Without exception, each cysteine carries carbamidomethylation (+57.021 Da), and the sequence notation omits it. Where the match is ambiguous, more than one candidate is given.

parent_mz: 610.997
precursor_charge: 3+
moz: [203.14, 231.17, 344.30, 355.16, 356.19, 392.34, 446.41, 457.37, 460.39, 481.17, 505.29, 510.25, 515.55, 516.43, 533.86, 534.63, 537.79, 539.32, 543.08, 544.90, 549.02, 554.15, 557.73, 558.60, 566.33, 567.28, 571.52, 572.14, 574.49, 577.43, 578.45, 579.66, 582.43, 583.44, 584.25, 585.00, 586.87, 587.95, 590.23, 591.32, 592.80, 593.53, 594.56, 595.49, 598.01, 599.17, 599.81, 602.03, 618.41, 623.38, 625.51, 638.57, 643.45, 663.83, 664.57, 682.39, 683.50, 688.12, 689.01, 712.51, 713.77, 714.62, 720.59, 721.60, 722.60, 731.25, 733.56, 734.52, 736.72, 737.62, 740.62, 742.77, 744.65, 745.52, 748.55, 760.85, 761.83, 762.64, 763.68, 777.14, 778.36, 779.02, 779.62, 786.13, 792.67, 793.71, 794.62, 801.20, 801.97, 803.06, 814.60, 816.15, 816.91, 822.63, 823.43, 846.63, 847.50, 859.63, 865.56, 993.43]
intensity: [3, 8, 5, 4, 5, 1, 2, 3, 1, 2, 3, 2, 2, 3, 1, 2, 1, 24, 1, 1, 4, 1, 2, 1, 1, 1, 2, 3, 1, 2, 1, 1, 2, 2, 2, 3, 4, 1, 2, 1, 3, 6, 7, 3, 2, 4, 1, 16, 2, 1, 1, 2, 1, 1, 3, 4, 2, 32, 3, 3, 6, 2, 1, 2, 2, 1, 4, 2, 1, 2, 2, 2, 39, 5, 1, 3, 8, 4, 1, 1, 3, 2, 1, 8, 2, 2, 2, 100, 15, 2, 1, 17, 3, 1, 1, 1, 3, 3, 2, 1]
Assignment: TEIIWNNLNPDFVKK
ID confidence: 0.99
PTMs: none | Calculated mass: 1829.9676 Da | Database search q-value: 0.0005 | Neutral mass: 1829.969 Da | Order not fixed by the main ion series: W5-L8, P10-K15
Marked peaks: 801.20 -> y13++, 744.65 -> y12++, 688.12 -> y11++, 231.17 -> b2+, 344.30 -> b3+, 733.56 -> y6+, 203.14 -> a2+, 847.50 -> y7+, 457.37 -> b4+, 865.56 -> y14++, 734.52 -> y6+ isotope

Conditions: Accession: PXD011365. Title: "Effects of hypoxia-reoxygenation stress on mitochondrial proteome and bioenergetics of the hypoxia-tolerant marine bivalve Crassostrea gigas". The sample was sourced from Magallana gigas. The sample: material: gill mitochondria; extract: phosphoprotein-enriched mitochondrial proteins. Digested with trypsin. MS2 resolution: low (0.5 m/z tolerance).